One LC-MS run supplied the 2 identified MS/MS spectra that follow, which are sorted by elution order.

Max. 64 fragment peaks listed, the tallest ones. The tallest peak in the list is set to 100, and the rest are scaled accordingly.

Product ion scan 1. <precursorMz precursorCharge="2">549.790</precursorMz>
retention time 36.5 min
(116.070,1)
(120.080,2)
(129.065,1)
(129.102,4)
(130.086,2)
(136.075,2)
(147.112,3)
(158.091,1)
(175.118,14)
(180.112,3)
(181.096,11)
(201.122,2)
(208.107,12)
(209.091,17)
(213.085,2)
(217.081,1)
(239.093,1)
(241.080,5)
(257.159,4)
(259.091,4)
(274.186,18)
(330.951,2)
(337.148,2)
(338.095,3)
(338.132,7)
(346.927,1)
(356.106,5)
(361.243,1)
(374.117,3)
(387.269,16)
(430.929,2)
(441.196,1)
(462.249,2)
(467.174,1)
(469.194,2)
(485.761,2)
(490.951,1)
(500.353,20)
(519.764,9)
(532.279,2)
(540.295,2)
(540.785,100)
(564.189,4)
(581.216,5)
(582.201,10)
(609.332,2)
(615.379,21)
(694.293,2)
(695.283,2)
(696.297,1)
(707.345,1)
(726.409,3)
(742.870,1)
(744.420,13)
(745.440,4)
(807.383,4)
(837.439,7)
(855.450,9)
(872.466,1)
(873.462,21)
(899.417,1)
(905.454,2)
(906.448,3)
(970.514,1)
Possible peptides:
1. QPQ[Deamidated]EDLIVR - very strong
Molecular formula: C47H79N13O17
Intensity explained: 78%
Order not fixed by the main ion series: none
Peak assignments: 158.09 y1-NH3 | 175.12 y1 | 208.11 b2-H2O | 209.09 b2-NH3 | 241.08 int Q[Deamidated]E-H2O | 257.16 y2-NH3 | 259.09 int Q[Deamidated]E | 274.19 y2 | 337.15 b3-H2O | 338.13 b3-NH3 | 356.11 int Q[Deamidated]ED-H2O | 374.12 int Q[Deamidated]ED | 387.27 y3 | 467.17 b4-NH3 | 485.76 y8++ | 500.35 y4 | 540.79 parent-H2O++ | 581.22 b5-H2O | 582.20 b5-NH3 | 615.38 y5 | 695.28 b6-NH3 | 726.41 y6-H2O | 744.42 y6 | 807.38 b7-H2O | 855.45 y7-H2O | 873.46 y7 | 906.45 b8-H2O | 970.51 y8

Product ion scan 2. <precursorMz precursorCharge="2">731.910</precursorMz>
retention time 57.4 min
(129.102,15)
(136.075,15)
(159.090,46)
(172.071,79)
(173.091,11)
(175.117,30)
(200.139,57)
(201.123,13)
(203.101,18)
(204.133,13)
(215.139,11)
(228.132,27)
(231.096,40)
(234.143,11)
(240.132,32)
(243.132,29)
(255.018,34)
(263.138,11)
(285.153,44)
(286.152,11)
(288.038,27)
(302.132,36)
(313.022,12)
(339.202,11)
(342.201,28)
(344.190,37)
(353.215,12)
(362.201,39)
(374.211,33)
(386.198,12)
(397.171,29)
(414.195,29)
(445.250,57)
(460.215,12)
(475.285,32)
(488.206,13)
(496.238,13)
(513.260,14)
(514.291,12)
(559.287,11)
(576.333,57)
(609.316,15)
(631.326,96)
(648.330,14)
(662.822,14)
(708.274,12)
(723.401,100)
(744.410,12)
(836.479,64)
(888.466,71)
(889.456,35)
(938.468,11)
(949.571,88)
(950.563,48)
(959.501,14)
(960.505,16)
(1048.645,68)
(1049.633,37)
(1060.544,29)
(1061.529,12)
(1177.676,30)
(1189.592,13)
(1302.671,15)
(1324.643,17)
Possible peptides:
1. GNLEVLLFTIQSK picked at isotope +1 - strong
Molecular formula: C67H112N16O20
Intensity explained: 42%
Order not fixed by the main ion series: G1-N2, S12-K13
Peak assignments: 129.10 y1-H2O | 172.07 b2 | 234.14 y2 | 285.15 b3 | 342.20 int LEV | 344.19 y3-H2O | 362.20 y3 | 386.20 a4 | 397.17 b4-NH3 | 414.20 b4 | 475.29 y4 | 496.24 b5-NH3 | 513.26 b5 | 576.33 y5 | 609.32 b6-NH3 | 723.40 y6 | 836.48 y7 | 949.57 y8 | 1048.65 y9 | 1177.68 y10

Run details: The sample material stems from Homo sapiens. Digestion protease: trypsin. Fragment ions were generated by HCD.